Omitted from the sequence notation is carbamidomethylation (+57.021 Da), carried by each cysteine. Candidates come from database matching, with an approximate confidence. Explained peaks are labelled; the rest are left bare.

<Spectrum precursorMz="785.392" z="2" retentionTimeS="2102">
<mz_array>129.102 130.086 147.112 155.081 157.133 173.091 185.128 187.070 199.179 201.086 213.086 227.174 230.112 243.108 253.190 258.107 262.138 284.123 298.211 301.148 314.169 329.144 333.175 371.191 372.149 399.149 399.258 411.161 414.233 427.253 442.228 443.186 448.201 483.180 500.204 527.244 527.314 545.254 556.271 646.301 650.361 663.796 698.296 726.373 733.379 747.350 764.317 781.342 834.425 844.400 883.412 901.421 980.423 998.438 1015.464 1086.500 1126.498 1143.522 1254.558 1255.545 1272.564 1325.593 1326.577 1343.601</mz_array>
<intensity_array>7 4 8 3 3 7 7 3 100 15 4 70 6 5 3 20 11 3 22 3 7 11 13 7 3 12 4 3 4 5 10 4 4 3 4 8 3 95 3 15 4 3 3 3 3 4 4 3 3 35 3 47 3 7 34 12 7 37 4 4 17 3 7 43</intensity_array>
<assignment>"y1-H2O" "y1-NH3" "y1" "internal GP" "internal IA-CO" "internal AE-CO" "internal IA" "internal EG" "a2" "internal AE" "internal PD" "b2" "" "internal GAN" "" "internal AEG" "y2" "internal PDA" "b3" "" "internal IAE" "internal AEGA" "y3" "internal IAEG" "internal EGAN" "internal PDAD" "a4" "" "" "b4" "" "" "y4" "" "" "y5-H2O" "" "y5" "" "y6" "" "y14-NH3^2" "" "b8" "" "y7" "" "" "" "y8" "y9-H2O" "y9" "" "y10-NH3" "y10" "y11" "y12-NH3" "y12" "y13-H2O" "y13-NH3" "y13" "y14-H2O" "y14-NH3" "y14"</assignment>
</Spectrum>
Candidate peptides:
- IIAEGANGPTTPDADK (99%)
PTMs: none; Molecular formula: C66H108N18O26; Theoretical neutral mass: 1568.7682 Da; Bond coverage: 14 of 15; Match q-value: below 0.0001; Neutral mass: 1568.769 Da; Residues the ladder does not order: none

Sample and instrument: Biological source: Sparus aurata. Sample conditions: material: skin mucus; treatment: hypoxia. Enzymatic digestion was performed using trypsin. Recorded on Q Exactive.